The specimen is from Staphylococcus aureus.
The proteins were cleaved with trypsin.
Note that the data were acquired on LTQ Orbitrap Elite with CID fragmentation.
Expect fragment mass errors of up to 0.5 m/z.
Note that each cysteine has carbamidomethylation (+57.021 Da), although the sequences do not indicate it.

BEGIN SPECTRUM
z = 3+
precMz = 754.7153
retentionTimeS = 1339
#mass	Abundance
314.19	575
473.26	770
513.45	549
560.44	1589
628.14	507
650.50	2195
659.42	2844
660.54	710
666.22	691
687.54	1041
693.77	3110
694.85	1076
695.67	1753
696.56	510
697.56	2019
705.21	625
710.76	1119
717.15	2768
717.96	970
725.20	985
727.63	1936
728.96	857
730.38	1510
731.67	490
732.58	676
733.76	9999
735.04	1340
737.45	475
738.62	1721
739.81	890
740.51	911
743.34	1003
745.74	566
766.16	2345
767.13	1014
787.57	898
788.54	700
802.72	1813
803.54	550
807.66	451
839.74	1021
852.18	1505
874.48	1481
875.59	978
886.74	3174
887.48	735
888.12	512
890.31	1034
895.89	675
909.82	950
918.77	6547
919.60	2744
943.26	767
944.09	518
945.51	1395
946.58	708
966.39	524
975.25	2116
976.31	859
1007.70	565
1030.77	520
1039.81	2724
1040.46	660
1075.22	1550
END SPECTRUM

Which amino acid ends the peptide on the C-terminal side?
That is arginine (R).

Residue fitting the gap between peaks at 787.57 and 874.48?
It works out to 86.91, which fits serine (S) (residue mass 87.03).

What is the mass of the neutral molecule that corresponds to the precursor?
Evaluating 3 × (m/z − 1.00728) gives 2261.124 Da.

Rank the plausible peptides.
IAELGTM[+15.9949]HRYEASGAVSGLQR [firm]

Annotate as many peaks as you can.
b3 at 314.19, b9^2 at 513.45, y5 at 560.44, b11-H2O^2 or y18^3 at 650.50, y6 at 659.42, y6 isotope at 660.54, y19^3 at 693.77, y13^2 at 697.56, y7 at 730.38, b13^2 at 738.62, y14^2 at 766.16, y8 at 787.57, b15^2 at 802.72, y15^2 at 839.74, b16^2 at 852.18, y9 at 874.48, y9 isotope at 875.59, y17^2 at 918.77, y10 at 945.51, y10 isotope at 946.58, y18^2 at 975.25, y19^2 at 1039.81, y20^2 at 1075.22

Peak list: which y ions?
y5, y6, y7, y8, y9, y10, y13, y14, y15, y17, y18, y19 and y20.

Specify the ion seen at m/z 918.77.
The signal at m/z 918.77 is annotated y17^2: the last 17 residues (GTMHRYEASGAVSGLQR), charge 2+.